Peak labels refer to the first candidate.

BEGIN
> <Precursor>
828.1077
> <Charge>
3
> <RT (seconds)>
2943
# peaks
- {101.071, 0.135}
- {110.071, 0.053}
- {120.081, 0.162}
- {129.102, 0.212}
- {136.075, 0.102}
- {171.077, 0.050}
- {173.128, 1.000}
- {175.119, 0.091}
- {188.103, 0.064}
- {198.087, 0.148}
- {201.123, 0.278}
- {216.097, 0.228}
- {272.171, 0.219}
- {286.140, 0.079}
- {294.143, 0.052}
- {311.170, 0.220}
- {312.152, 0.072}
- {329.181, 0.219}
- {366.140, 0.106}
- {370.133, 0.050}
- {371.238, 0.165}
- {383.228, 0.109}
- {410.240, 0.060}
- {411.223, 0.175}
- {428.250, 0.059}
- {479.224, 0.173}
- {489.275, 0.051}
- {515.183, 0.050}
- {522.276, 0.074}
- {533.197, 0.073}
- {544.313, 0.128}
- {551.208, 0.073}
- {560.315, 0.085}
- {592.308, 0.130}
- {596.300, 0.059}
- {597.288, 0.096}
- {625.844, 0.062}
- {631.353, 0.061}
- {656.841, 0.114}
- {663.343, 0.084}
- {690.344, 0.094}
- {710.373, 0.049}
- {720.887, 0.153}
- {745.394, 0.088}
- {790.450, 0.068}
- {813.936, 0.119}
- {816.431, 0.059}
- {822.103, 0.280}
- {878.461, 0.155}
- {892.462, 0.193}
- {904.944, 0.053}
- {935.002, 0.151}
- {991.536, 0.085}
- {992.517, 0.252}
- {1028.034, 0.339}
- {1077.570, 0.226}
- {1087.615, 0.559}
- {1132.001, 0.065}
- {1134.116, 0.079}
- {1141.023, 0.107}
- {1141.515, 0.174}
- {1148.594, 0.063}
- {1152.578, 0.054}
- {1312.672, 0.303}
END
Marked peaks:
101.071 → a1
110.071 → immonium H
120.081 → immonium F
173.128 → internal SI-28
175.119 → y1
188.103 → a2
198.087 → b2-18
201.123 → internal SI
216.097 → b2
286.140 → internal VAD
311.170 → b3-18
312.152 → b3-17
329.181 → b3
410.240 → b4-18
411.223 → b4-17
428.250 → b4
489.275 → y5
560.315 → y6
596.300 → b6-18
597.288 → b6-17
631.353 → y7
656.841 → y13^2
710.373 → b7-17
720.887 → y14^2
745.394 → y8
813.936 → y16^2
822.103 → prec-18^3
878.461 → y17^2
892.462 → y9
935.002 → y18^2
991.536 → y10
992.517 → y19^2
1028.034 → y20^2
1077.570 → y21^2
1134.116 → y22^2
1312.672 → y13
Peptide matches:
1. QSIVADIESVKPSHVFNAAGVTGR, 99%
Molecular formula: C108H176N32O35; Error: +1.5 ppm; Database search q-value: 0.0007

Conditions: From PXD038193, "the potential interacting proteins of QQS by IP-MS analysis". The sample is from Arabidopsis thaliana. Sample details: material: anthers; time: flower stage 12-15; genotype: QQS overexpression (35S:QQS-Flag); extract: anti-FLAG immunoprecipitation. Protease used: trypsin. The fragmentation method was HCD, and the measurements were made on LTQ.